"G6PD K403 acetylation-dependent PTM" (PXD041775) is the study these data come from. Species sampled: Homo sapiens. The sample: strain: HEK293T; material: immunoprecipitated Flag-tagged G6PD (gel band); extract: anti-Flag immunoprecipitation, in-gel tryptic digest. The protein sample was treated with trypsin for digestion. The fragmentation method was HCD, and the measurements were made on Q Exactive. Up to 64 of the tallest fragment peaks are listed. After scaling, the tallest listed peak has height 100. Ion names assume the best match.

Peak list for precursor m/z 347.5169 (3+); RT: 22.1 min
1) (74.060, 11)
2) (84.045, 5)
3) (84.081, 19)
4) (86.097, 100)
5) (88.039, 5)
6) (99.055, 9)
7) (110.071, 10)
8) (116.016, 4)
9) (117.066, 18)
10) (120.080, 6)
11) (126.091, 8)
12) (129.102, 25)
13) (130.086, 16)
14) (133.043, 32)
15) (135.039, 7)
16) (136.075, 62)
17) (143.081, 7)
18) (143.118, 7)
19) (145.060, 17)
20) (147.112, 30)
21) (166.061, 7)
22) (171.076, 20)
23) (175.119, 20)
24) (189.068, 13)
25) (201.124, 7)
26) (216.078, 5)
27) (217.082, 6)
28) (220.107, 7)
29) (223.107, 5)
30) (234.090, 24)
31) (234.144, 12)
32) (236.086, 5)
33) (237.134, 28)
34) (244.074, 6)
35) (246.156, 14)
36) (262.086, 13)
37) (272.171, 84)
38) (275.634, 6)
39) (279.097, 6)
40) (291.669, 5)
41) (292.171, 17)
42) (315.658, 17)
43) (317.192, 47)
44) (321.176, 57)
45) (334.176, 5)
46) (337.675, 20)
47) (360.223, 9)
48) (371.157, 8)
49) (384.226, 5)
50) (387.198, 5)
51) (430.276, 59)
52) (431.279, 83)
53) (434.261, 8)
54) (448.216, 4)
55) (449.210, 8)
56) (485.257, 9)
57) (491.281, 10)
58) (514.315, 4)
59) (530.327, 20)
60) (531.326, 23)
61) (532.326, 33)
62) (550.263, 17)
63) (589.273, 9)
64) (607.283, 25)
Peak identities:
mz,ion
147.112,y1
74.060,y1²⁺
234.144,y2
321.176,y3
434.261,y4
491.281,y5
237.134,b2
449.210,b4
550.263,b5
275.634,b5²⁺
607.283,b6
129.102,y1-H2O
130.086,y1-NH3
589.273,b6-H2O
371.157,int(PDTG)
84.081,immonium K-NH3
86.097,immonium L/I
88.039,immonium D
110.071,immonium H
Best candidate: VHPDTGISSK (prob. 99%)
Mods: none
Chemical formula: C44H73N13O16
Precursor mass error: -0.9 ppm
Share of listed intensity explained: 34%
Bond coverage: 7 of 9
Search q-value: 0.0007
Measured neutral mass: 1039.529 Da
Termini: one end was not made by the enzyme
Order taken from the database: V1-H2, P3-D4